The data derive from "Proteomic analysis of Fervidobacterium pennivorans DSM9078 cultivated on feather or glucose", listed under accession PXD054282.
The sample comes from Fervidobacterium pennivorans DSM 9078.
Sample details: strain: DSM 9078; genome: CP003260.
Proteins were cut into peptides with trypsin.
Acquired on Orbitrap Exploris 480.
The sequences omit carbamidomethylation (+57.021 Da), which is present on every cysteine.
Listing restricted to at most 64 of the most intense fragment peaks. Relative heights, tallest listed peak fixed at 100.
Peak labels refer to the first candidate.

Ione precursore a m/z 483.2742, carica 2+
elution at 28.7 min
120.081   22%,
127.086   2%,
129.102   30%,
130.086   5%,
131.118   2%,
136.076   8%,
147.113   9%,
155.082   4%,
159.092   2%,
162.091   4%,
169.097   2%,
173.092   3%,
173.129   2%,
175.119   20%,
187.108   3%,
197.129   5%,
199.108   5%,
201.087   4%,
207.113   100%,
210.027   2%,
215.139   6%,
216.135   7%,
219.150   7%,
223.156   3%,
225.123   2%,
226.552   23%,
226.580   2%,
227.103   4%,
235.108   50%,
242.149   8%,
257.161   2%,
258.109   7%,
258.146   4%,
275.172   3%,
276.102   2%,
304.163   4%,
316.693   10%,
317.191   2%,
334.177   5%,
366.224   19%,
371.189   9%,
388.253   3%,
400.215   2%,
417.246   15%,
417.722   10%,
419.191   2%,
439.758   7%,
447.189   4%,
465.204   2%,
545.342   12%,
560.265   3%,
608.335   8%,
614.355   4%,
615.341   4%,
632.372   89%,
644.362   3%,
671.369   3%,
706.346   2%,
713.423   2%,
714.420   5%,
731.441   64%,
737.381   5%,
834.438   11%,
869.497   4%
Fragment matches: 207.113 is a2, 632.372 is y5, 731.441 is y6, 235.108 is b2, 120.081 is immonium F, 175.119 is y1, 366.224 is y6++, 417.246 is y3, 545.342 is y4, 316.693 is y5++, 216.135 is internal-SK, 439.758 is y7++, 714.420 is y6-NH3, 334.177 is b3, 615.341 is y5-NH3, 304.163 is y2, 187.108 is internal-VS, 713.423 is y6-H2O, 169.097 is internal-VS-H2O, 400.215 is y3-NH3
Plausible peptides:
1. SFVSKLER [99%]
Formula: C43H72N12O13 | Calculated monoisotopic mass: 964.5342 Da | Error: -0.3 ppm | Matched intensity: 65% | Bonds covered: 7 of 7 | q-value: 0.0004